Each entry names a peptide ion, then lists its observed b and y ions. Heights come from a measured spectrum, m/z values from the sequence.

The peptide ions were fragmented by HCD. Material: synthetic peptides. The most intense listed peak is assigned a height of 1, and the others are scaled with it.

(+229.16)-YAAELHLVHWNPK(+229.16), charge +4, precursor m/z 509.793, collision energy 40
moz: 237.168, ab: 0.120, annotation: y2^2+
moz: 376.276, ab: 0.440, annotation: y1
moz: 393.234, ab: 0.090, annotation: b1
moz: 455.758, ab: 0.020, annotation: y5^2+
moz: 457.750, ab: 0.710, annotation: b6^2+
moz: 464.271, ab: 0.180, annotation: b2
moz: 473.328, ab: 1.000, annotation: y2
moz: 514.292, ab: 0.290, annotation: b7^2+
moz: 535.308, ab: 0.230, annotation: b3
moz: 563.827, ab: 0.090, annotation: b8^2+
moz: 587.371, ab: 0.120, annotation: y3
moz: 630.364, ab: 0.020, annotation: y8^2+
moz: 632.356, ab: 0.040, annotation: b9^2+
moz: 664.350, ab: 0.560, annotation: b4
moz: 773.451, ab: 0.070, annotation: y4
moz: 777.434, ab: 0.590, annotation: b5
moz: 910.510, ab: 0.030, annotation: y5
moz: 914.493, ab: 0.110, annotation: b6
moz: 1009.578, ab: 0.010, annotation: y6
moz: 1027.577, ab: 0.080, annotation: b7
moz: 1126.646, ab: 0.050, annotation: b8

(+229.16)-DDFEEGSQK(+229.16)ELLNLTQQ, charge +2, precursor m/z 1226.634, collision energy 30
moz: 147.076, ab: 0.050, annotation: y1
moz: 275.135, ab: 0.140, annotation: y2
moz: 345.197, ab: 0.240, annotation: b1
moz: 376.183, ab: 0.130, annotation: y3
moz: 460.224, ab: 0.440, annotation: b2
moz: 489.267, ab: 0.050, annotation: y4
moz: 603.310, ab: 0.090, annotation: y5
moz: 607.292, ab: 0.090, annotation: b3
moz: 716.394, ab: 0.050, annotation: y6
moz: 736.335, ab: 0.200, annotation: b4
moz: 747.877, ab: 0.070, annotation: b9^2+
moz: 812.399, ab: 0.300, annotation: b10^2+
moz: 829.478, ab: 0.040, annotation: y7
moz: 865.378, ab: 0.260, annotation: b5
moz: 868.941, ab: 0.400, annotation: b11^2+
moz: 922.399, ab: 0.040, annotation: b6
moz: 925.483, ab: 0.690, annotation: b12^2+
moz: 982.504, ab: 0.930, annotation: b13^2+
moz: 1009.431, ab: 0.050, annotation: b7
moz: 1039.046, ab: 1.000, annotation: b14^2+
moz: 1089.570, ab: 0.750, annotation: b15^2+
moz: 1137.490, ab: 0.070, annotation: b8
moz: 1153.599, ab: 0.930, annotation: b16^2+
moz: 1315.778, ab: 0.050, annotation: y9
moz: 1443.837, ab: 0.020, annotation: y10
moz: 1494.748, ab: 0.040, annotation: b9
moz: 1530.869, ab: 0.020, annotation: y11
moz: 1587.890, ab: 0.070, annotation: y12
moz: 1623.790, ab: 0.050, annotation: b10
moz: 1716.933, ab: 0.040, annotation: y13
moz: 1736.874, ab: 0.070, annotation: b11
moz: 1845.976, ab: 0.020, annotation: y14
moz: 1849.958, ab: 0.080, annotation: b12
moz: 1964.001, ab: 0.020, annotation: b13
moz: 1993.044, ab: 0.040, annotation: y15

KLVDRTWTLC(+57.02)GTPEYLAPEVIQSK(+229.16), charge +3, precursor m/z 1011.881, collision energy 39
moz: 376.276, ab: 0.960, annotation: y1
moz: 463.308, ab: 1.000, annotation: y2
moz: 515.311, ab: 0.090, annotation: y7^2+
moz: 591.366, ab: 0.980, annotation: y3
moz: 704.450, ab: 0.590, annotation: y4
moz: 716.374, ab: 0.220, annotation: b12^2+
moz: 764.901, ab: 0.080, annotation: b13^2+
moz: 803.519, ab: 0.270, annotation: y5
moz: 829.422, ab: 1.000, annotation: b14^2+
moz: 910.954, ab: 0.400, annotation: b15^2+
moz: 932.561, ab: 0.100, annotation: y6
moz: 967.496, ab: 0.170, annotation: b16^2+
moz: 1003.014, ab: 0.110, annotation: b17^2+
moz: 1029.614, ab: 0.730, annotation: y7
moz: 1100.651, ab: 0.220, annotation: y8
moz: 1213.735, ab: 0.050, annotation: y9
moz: 1431.741, ab: 0.060, annotation: b12
moz: 1657.837, ab: 0.070, annotation: b14

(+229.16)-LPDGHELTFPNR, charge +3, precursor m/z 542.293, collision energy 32
moz: 175.119, ab: 0.100, annotation: y1
moz: 343.254, ab: 0.190, annotation: b1
moz: 375.211, ab: 0.730, annotation: b5^2+
moz: 386.215, ab: 0.270, annotation: y3
moz: 439.732, ab: 1.000, annotation: b6^2+
moz: 496.274, ab: 0.190, annotation: b7^2+
moz: 507.262, ab: 0.060, annotation: y8^2+
moz: 533.283, ab: 0.270, annotation: y4
moz: 535.773, ab: 0.150, annotation: y9^2+
moz: 546.798, ab: 0.080, annotation: b8^2+
moz: 555.334, ab: 0.520, annotation: b3
moz: 612.355, ab: 0.760, annotation: b4
moz: 620.332, ab: 0.020, annotation: b9^2+
moz: 634.331, ab: 0.690, annotation: y5
moz: 641.812, ab: 0.060, annotation: y11^2+
moz: 747.415, ab: 0.680, annotation: y6
moz: 749.414, ab: 0.170, annotation: b5
moz: 876.457, ab: 0.480, annotation: y7
moz: 878.457, ab: 0.120, annotation: b6

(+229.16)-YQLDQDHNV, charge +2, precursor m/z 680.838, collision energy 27
moz: 232.129, ab: 0.070, annotation: y2
moz: 369.188, ab: 0.150, annotation: y3
moz: 393.234, ab: 0.030, annotation: b1
moz: 484.215, ab: 0.040, annotation: y4
moz: 521.292, ab: 0.030, annotation: b2
moz: 565.277, ab: 0.610, annotation: b7^2+
moz: 612.274, ab: 0.100, annotation: y5
moz: 622.299, ab: 1.000, annotation: b8^2+
moz: 634.376, ab: 0.040, annotation: b3
moz: 727.301, ab: 0.020, annotation: y6
moz: 749.403, ab: 0.200, annotation: b4
moz: 840.385, ab: 0.010, annotation: y7
moz: 877.462, ab: 0.060, annotation: b5
moz: 992.489, ab: 0.260, annotation: b6
moz: 1129.548, ab: 0.070, annotation: b7

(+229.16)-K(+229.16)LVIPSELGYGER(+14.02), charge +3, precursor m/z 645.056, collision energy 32
moz: 189.135, ab: 0.110, annotation: y1
moz: 294.218, ab: 0.050, annotation: b1^2+
moz: 350.760, ab: 0.170, annotation: b2^2+
moz: 375.199, ab: 0.020, annotation: y3
moz: 400.294, ab: 1.000, annotation: b3^2+
moz: 456.836, ab: 0.990, annotation: b4^2+
moz: 505.362, ab: 0.020, annotation: b5^2+
moz: 511.251, ab: 0.140, annotation: y9^2+
moz: 538.262, ab: 0.020, annotation: y4
moz: 548.878, ab: 0.040, annotation: b6^2+
moz: 567.793, ab: 0.020, annotation: y10^2+
moz: 587.428, ab: 0.020, annotation: b1
moz: 595.283, ab: 0.100, annotation: y5
moz: 613.400, ab: 0.130, annotation: b7^2+
moz: 669.942, ab: 0.050, annotation: b8^2+
moz: 698.452, ab: 0.060, annotation: b9^2+
moz: 700.512, ab: 0.020, annotation: b2
moz: 708.367, ab: 0.070, annotation: y6
moz: 779.984, ab: 0.010, annotation: b10^2+
moz: 799.581, ab: 0.060, annotation: b3
moz: 808.495, ab: 0.020, annotation: b11^2+
moz: 837.410, ab: 0.020, annotation: y7
moz: 873.016, ab: 0.030, annotation: b12^2+
moz: 912.665, ab: 0.070, annotation: b4
moz: 924.442, ab: 0.040, annotation: y8
moz: 1021.495, ab: 0.300, annotation: y9
moz: 1134.579, ab: 0.060, annotation: y10
moz: 1233.647, ab: 0.010, annotation: y11

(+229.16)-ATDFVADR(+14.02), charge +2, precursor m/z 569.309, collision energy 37
moz: 189.135, ab: 1.000, annotation: y1
moz: 301.207, ab: 0.150, annotation: b1
moz: 304.162, ab: 0.030, annotation: y2
moz: 375.199, ab: 0.040, annotation: y3
moz: 402.255, ab: 0.050, annotation: b2
moz: 474.267, ab: 0.040, annotation: y4
moz: 517.282, ab: 0.530, annotation: b3
moz: 621.336, ab: 0.340, annotation: y5
moz: 664.350, ab: 0.320, annotation: b4
moz: 736.362, ab: 0.040, annotation: y6
moz: 763.419, ab: 0.170, annotation: b5
moz: 834.456, ab: 0.070, annotation: b6
moz: 837.410, ab: 0.080, annotation: y7
moz: 949.483, ab: 0.190, annotation: b7

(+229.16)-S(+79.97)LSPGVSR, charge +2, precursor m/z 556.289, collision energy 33
moz: 175.119, ab: 1.000, annotation: y1
moz: 262.151, ab: 0.180, annotation: y2
moz: 397.169, ab: 0.210, annotation: b1
moz: 515.294, ab: 0.800, annotation: y5
moz: 597.285, ab: 0.080, annotation: b3
moz: 602.326, ab: 0.160, annotation: y6
moz: 694.337, ab: 0.090, annotation: b4
moz: 715.410, ab: 0.300, annotation: y7
moz: 751.359, ab: 0.170, annotation: b5
moz: 850.427, ab: 0.130, annotation: b6
moz: 937.459, ab: 0.070, annotation: b7

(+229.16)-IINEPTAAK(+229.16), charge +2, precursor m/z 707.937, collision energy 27
moz: 343.254, ab: 0.400, annotation: b1
moz: 456.338, ab: 0.200, annotation: b2
moz: 699.424, ab: 1.000, annotation: b4
moz: 716.450, ab: 0.600, annotation: y5

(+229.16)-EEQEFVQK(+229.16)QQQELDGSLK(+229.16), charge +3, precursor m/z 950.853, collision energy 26
moz: 359.213, ab: 0.125, annotation: b1
moz: 376.276, ab: 0.250, annotation: y1
moz: 633.413, ab: 1.000, annotation: y4
moz: 738.909, ab: 0.250, annotation: b8^2+
moz: 748.440, ab: 0.250, annotation: y5
moz: 802.938, ab: 0.250, annotation: b9^2+
moz: 866.504, ab: 0.125, annotation: y11^2+
moz: 866.967, ab: 0.375, annotation: b10^2+
moz: 930.533, ab: 0.250, annotation: y12^2+
moz: 930.996, ab: 0.375, annotation: b11^2+
moz: 995.518, ab: 0.250, annotation: b12^2+
moz: 1052.060, ab: 0.125, annotation: b13^2+
moz: 1053.602, ab: 0.250, annotation: y14^2+
moz: 1109.573, ab: 1.000, annotation: b14^2+
moz: 1118.625, ab: 0.125, annotation: y8
moz: 1182.152, ab: 0.125, annotation: y16^2+
moz: 1246.684, ab: 0.125, annotation: y9

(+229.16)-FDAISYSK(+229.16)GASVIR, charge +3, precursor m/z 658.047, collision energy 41
moz: 175.119, ab: 1.000, annotation: y1
moz: 288.203, ab: 0.090, annotation: y2
moz: 377.239, ab: 0.190, annotation: b1
moz: 387.271, ab: 0.060, annotation: y3
moz: 474.303, ab: 0.060, annotation: y4
moz: 480.314, ab: 0.030, annotation: y7^2+
moz: 492.266, ab: 0.720, annotation: b2
moz: 523.830, ab: 0.060, annotation: y8^2+
moz: 545.341, ab: 0.040, annotation: y5
moz: 563.303, ab: 0.440, annotation: b3
moz: 602.362, ab: 0.150, annotation: y6
moz: 605.361, ab: 0.060, annotation: y9^2+
moz: 648.877, ab: 0.110, annotation: y10^2+
moz: 676.387, ab: 0.220, annotation: b4
moz: 685.890, ab: 0.050, annotation: b8^2+
moz: 705.419, ab: 0.070, annotation: y11^2+
moz: 714.400, ab: 0.070, annotation: b9^2+
moz: 740.938, ab: 0.230, annotation: y12^2+
moz: 749.919, ab: 0.110, annotation: b10^2+
moz: 763.419, ab: 0.140, annotation: b5
moz: 793.435, ab: 0.210, annotation: b11^2+
moz: 798.451, ab: 0.070, annotation: y13^2+
moz: 842.969, ab: 0.040, annotation: b12^2+
moz: 899.511, ab: 0.080, annotation: b13^2+
moz: 926.482, ab: 0.040, annotation: b6
moz: 959.620, ab: 0.020, annotation: y7
moz: 1013.514, ab: 0.030, annotation: b7
moz: 1046.652, ab: 0.050, annotation: y8
moz: 1209.715, ab: 0.020, annotation: y9
moz: 1296.747, ab: 0.060, annotation: y10
moz: 1409.831, ab: 0.010, annotation: y11

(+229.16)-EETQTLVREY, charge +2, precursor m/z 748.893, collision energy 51
moz: 182.081, ab: 0.190, annotation: y1
moz: 359.213, ab: 0.740, annotation: b1
moz: 467.225, ab: 0.120, annotation: y3
moz: 488.255, ab: 1.000, annotation: b2
moz: 566.293, ab: 0.050, annotation: y4
moz: 589.303, ab: 0.710, annotation: b3
moz: 679.377, ab: 0.060, annotation: y5
moz: 717.362, ab: 0.820, annotation: b4
moz: 818.409, ab: 0.300, annotation: b5
moz: 931.493, ab: 0.050, annotation: b6

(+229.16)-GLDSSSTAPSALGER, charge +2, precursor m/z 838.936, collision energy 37
moz: 175.119, ab: 0.579, annotation: y1
moz: 287.192, ab: 0.316, annotation: b1
moz: 304.162, ab: 0.026, annotation: y2
moz: 361.183, ab: 0.105, annotation: y3
moz: 400.276, ab: 0.211, annotation: b2
moz: 474.267, ab: 0.079, annotation: y4
moz: 515.303, ab: 1.000, annotation: b3
moz: 545.304, ab: 0.079, annotation: y5
moz: 602.335, ab: 0.132, annotation: b4
moz: 632.336, ab: 0.026, annotation: y6
moz: 689.367, ab: 0.132, annotation: b5
moz: 729.389, ab: 0.316, annotation: y7
moz: 776.399, ab: 0.158, annotation: b6
moz: 800.426, ab: 0.158, annotation: y8
moz: 877.446, ab: 0.290, annotation: b7
moz: 901.474, ab: 0.105, annotation: y9
moz: 948.484, ab: 0.447, annotation: b8
moz: 988.506, ab: 0.105, annotation: y10
moz: 1075.538, ab: 0.105, annotation: y11
moz: 1132.568, ab: 0.079, annotation: b10
moz: 1162.570, ab: 0.631, annotation: y12
moz: 1203.605, ab: 0.079, annotation: b11
moz: 1277.597, ab: 0.158, annotation: y13
moz: 1316.690, ab: 0.053, annotation: b12
moz: 1390.681, ab: 0.053, annotation: y14
moz: 1502.754, ab: 0.105, annotation: b14